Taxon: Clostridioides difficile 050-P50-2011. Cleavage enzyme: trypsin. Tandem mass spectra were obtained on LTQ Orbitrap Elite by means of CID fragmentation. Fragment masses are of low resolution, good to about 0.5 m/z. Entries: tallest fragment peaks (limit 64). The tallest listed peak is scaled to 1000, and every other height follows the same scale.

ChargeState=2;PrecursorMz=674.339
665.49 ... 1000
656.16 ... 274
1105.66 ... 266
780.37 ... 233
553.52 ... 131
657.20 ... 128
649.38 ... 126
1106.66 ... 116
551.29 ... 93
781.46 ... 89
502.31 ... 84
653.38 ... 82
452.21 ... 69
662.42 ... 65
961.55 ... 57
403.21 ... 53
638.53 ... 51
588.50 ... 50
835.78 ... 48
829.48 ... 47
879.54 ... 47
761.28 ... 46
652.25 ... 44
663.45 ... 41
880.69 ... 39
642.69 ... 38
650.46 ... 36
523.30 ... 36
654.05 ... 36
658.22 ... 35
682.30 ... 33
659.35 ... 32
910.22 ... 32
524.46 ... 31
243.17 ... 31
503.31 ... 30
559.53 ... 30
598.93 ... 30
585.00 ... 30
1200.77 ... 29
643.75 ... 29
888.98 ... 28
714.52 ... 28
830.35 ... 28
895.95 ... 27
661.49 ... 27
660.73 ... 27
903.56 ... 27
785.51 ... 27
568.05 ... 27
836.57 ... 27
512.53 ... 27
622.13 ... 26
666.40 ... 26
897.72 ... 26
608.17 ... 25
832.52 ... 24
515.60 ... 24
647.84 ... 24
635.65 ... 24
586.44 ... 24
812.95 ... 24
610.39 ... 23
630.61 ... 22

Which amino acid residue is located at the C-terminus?
R = arginine.

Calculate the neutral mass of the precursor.
It is 1346.663 Da, since (m/z − 1.00728) × 2 gives that value.

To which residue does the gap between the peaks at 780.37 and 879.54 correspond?
Delta = 99.17; match: valine (V) (residue mass 99.07).

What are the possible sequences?
QNPEVMFVIDR (confidence 99%)

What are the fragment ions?
665.49 precursor-H2O 2+, 1105.66 y(9), 780.37 y(6), 553.52 y(9) 2+, 649.38 y(5), 1106.66 y(9) isotope, 551.29 b(5)-NH3, 781.46 y(6) isotope, 502.31 y(4), 452.21 b(4)-NH3, 403.21 y(3), 879.54 y(7), 650.46 y(5) isotope, 682.30 b(6)-NH3, 243.17 b(2), 503.31 y(4) isotope, 610.39 y(10) 2+

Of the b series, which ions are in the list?
b2.

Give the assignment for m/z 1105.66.
The annotation at m/z 1105.66 is y(9), which stands for the last 9 residues (PEVMFVIDR), charge 1+.